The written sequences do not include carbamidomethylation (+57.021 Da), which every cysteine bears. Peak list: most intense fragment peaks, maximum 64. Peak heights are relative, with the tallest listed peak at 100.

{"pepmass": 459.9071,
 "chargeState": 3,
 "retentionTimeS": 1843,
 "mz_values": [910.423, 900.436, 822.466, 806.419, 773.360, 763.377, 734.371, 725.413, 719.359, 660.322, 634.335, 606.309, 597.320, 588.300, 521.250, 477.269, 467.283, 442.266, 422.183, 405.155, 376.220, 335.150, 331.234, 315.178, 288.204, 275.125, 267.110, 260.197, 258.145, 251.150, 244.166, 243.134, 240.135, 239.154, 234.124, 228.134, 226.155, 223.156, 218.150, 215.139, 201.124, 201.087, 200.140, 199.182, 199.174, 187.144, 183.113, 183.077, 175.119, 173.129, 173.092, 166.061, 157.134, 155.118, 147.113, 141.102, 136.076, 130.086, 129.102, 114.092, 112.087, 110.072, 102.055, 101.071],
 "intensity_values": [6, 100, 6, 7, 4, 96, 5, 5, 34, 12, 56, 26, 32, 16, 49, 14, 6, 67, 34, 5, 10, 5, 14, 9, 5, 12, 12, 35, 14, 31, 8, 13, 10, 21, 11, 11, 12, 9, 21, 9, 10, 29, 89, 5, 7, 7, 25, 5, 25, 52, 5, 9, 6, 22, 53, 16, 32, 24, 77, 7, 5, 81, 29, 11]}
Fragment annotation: y1 +R (175.119), y2 +C (335.150), y3 +S (422.183), y4 +V (521.250), y5 +I (634.335), y6 +E (763.377), y7 +H (900.436), b2 +NI (228.134), y3-NH3 (405.155), a2 (200.140), immonium E (102.055), immonium H (110.072), immonium R-NH3 (112.087)
Candidate: NILHHEIVSCR (firm)
Chemical formula: C58H96N20O17S; Calculated monoisotopic mass: 1376.6983 Da; Precursor mass error: +0.8 ppm; Matched intensity: 39%; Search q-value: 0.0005; Observed mass: 1376.699 Da; Order not shown by the fragments: N1-I2, L3-H4

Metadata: The analysed material came from Schistosoma mansoni. Recorded for this sample: material: esophageal fragment; time: adult, 45 days after mouse infection. Digestion of the proteins employed trypsin.